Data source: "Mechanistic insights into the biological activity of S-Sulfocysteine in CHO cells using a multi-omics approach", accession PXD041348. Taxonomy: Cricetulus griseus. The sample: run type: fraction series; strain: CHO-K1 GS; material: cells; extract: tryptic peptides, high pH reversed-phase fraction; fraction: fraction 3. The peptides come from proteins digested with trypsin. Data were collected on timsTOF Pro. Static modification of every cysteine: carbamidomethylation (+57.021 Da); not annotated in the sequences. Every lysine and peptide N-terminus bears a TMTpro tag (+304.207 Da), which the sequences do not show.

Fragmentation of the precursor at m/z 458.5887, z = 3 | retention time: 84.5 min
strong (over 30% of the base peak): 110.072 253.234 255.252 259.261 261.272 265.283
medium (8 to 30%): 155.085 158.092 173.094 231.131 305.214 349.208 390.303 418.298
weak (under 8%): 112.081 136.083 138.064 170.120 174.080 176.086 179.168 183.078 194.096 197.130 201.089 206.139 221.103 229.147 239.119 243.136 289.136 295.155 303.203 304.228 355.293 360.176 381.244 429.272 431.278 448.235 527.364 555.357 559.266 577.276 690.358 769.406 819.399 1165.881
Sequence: LHEIEAAMR [99%]
Modifications: only the fixed ones; Chemical formula: C53[13C]7H101N15[15N]2O17S; Calculated monoisotopic mass: 1372.7458 Da; Backbone bonds with an ion: 5 of 8; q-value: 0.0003; Stretches of unproven order: A6-R9
Peak assignments: immonium H 110.072 | y1-17 158.092 | cleaved tag 305.214 | a1 390.303 | b1 418.298 | y4 448.235 | a2 527.364 | b2 555.357 | y5-18 559.266 | y5 577.276 | y6 690.358 | y7 819.399